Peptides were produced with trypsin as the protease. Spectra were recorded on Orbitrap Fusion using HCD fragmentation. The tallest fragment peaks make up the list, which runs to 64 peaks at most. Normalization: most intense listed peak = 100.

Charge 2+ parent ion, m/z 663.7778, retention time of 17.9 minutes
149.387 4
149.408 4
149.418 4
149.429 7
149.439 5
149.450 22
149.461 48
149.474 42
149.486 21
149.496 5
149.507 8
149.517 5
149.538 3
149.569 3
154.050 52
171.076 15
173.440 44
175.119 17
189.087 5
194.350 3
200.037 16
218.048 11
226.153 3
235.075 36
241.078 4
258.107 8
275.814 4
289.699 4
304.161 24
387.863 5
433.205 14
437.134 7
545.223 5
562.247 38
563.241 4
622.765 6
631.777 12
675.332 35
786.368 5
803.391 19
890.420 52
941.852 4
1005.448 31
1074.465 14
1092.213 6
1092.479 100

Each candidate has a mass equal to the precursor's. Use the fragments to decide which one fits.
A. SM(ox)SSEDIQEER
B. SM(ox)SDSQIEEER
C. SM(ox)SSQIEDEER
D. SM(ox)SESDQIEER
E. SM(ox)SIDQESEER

B. Matched b and y ions by option: 6 for A, 11 for B, 6 for C, 6 for D and 6 for E.

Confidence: very strong, 99%
Annotated peaks: 1092.479 y9 | 890.420 y7 | 562.247 y4 | 235.075 b2 | 675.332 y5 | 1005.448 y8 | 304.161 y2 | 803.391 y6 | 175.119 y1 | 171.076 b2-CH4SO | 1074.465 y9-H2O | 433.205 y3 | 631.777 p-CH4SO++ | 258.107 b3-CH4SO | 437.134 b4 | 545.223 y4-NH3 | 786.368 y6-NH3